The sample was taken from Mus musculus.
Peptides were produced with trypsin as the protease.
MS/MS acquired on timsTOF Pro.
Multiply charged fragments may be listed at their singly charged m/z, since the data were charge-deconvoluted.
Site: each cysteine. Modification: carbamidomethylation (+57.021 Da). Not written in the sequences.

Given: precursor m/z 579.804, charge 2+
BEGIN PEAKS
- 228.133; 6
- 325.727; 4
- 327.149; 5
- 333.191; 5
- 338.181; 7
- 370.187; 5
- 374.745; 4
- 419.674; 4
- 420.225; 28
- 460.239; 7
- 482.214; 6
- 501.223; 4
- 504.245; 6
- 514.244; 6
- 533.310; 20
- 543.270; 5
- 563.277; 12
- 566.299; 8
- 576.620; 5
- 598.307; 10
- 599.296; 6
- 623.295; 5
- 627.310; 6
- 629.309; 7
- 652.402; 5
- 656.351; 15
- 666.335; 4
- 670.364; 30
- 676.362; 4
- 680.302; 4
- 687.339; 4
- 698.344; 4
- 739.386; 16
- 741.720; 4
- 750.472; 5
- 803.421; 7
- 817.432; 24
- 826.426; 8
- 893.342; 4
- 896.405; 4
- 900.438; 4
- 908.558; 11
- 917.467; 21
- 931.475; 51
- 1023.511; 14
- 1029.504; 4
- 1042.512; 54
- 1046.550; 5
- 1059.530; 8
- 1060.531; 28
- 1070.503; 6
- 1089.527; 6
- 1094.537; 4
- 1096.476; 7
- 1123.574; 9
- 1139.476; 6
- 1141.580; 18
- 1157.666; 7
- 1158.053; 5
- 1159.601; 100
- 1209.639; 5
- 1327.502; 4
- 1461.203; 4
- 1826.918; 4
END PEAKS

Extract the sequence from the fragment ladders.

The precursor is at m/z 579.804, its charge is 2+, and its neutral mass is 1157.593 Da.

Beginning at water plus a proton (19.018), read the y ions from the C-terminus:
y2 333.191: +314.173 = tentatively K + W, order unknown
y3 420.225: +87.034 = S
y4 533.310: +113.085 = L/I
y5 670.364: +137.054 = H
y6 817.432: +147.068 = F
y7 931.475: +114.043 = N
y8 1059.530: +128.055 = Q
Remaining mass between the last y ion and MH+: 99.07 = V

b series | from N-terminus | start H+ (1.007):
b2 228.133: +227.126 = tentatively A + R, or L/I + N, or Q + V, order unknown
b? 739.386: +511.253 = residues not identified by this step
b? 826.426: +87.040 = S
From the final b ion to the full peptide (MH+, water subtracted): 314.16 = tentatively K + W, order unknown

Putting the steps together: VQNFHLS[314.173]. This is not a full sequence. I and L are not distinguished.

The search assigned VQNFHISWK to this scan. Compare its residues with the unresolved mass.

314.173: WK, 314.174 by calculation
The peptide's calculated mass is 1157.598 Da.

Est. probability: 0.99
Fragment assignments:
m/z 333.19: y2
m/z 420.23: y3
m/z 533.31: y4
m/z 670.36: y5
m/z 817.43: y6
m/z 931.48: y7
m/z 1059.53: y8
m/z 228.13: b2
m/z 739.39: b6
m/z 826.43: b7
m/z 1042.51: y8-NH3
m/z 338.18: int. HIS